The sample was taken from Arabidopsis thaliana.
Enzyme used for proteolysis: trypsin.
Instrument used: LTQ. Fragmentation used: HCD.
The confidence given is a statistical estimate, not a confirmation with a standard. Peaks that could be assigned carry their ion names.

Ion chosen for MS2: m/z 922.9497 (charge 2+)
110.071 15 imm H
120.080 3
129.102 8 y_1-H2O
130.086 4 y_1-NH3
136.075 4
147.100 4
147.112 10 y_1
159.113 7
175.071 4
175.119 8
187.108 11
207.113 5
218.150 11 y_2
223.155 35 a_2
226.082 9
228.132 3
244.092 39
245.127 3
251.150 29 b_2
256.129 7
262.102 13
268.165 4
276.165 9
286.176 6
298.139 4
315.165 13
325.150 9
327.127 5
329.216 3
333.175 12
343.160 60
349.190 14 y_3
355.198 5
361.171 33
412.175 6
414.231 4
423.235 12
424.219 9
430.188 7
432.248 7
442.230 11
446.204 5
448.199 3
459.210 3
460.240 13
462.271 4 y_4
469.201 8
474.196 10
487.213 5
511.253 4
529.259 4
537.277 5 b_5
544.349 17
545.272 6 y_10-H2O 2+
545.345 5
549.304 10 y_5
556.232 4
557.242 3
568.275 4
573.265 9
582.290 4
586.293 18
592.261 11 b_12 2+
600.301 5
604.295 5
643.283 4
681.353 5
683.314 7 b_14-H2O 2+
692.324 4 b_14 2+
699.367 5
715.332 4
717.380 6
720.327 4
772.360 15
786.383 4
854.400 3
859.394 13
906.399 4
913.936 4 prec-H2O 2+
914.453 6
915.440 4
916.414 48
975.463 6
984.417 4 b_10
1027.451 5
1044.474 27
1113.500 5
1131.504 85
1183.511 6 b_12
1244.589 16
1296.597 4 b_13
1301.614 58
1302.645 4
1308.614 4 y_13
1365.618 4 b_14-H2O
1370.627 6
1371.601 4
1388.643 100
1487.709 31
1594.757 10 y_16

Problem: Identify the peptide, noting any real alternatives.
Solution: HIGTQSGGMDQAISIMAK [0.99]

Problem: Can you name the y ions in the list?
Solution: y1, y2, y3, y4, y5, y13 and y16.

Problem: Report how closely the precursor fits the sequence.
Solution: Referenced to the computed m/z of 922.9533, the error is -3.9 ppm.

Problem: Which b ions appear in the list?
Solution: b2, b5, b10, b12, b13 and b14.

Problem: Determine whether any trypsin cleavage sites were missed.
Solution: Missed sites: 0.